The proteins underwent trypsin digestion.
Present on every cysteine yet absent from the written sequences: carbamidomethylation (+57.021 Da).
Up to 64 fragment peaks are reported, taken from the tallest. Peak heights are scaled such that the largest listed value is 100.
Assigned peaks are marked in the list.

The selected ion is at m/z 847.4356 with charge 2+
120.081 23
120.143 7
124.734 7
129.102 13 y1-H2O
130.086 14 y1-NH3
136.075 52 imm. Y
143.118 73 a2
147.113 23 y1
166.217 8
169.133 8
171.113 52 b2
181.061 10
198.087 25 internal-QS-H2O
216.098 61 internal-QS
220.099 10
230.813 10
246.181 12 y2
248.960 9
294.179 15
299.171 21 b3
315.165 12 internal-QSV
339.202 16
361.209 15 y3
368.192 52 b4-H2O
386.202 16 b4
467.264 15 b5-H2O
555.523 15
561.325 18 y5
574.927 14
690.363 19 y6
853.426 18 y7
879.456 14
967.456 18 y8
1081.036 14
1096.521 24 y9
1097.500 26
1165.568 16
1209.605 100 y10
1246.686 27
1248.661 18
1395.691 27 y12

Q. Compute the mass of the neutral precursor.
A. 1692.857 Da, where the mass equals 2 times (m/z − 1.00728).

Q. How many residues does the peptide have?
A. The peptide is 15 residues long.

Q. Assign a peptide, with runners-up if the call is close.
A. GIQSVLENYESLDVK
Confidence: firm

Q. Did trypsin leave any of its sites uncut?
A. No missed sites.